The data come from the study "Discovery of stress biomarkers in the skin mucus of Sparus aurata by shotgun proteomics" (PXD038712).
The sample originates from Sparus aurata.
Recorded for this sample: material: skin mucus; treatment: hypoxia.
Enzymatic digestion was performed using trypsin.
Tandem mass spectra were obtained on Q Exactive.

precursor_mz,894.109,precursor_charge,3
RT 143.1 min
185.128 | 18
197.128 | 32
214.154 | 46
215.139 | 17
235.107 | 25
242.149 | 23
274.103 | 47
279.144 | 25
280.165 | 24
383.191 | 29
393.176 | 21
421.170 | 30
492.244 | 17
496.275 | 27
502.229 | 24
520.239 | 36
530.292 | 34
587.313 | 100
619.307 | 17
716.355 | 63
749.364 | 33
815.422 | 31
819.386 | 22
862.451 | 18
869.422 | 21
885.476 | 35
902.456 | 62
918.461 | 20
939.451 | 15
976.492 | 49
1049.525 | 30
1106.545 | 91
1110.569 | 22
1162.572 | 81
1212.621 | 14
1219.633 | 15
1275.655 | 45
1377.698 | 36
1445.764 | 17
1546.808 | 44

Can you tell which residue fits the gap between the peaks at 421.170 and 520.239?
Taking the difference yields 99.069, in agreement with valine (V), residue mass 99.068.

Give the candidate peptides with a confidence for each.
SADFVVEAVGDNVGTLGFSVEGPSQAK (99%)

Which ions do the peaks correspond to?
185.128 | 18 [?]
197.128 | 32 [TL-H2O internal]
214.154 | 46 [?]
215.139 | 17 [TL internal]
235.107 | 25 [FS internal]
242.149 | 23 [?]
274.103 | 47 [b3]
279.144 | 25 [?]
280.165 | 24 [?]
383.191 | 29 [VEGP internal]
393.176 | 21 [a4]
421.170 | 30 [b4]
492.244 | 17 [a5]
496.275 | 27 [?]
502.229 | 24 [b5-H2O]
520.239 | 36 [b5]
530.292 | 34 [y5]
587.313 | 100 [y6]
619.307 | 17 [b6]
716.355 | 63 [y7]
749.364 | 33 [?]
815.422 | 31 [y8]
819.386 | 22 [b8]
862.451 | 18 [?]
869.422 | 21 [?]
885.476 | 35 [?]
902.456 | 62 [y9]
918.461 | 20 [b9]
939.451 | 15 [?]
976.492 | 49 [?]
1049.525 | 30 [y10]
1106.545 | 91 [y11]
1110.569 | 22 [?]
1162.572 | 81 [?]
1212.621 | 14 [?]
1219.633 | 15 [y12]
1275.655 | 45 [?]
1377.698 | 36 [y14]
1445.764 | 17 [?]
1546.808 | 44 [?]

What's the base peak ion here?
The peak at m/z 587.313 is y6: the last 6 residues (GPSQAK), charge 1+.

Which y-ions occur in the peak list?
y5, y6, y7, y8, y9, y10, y11, y12 and y14.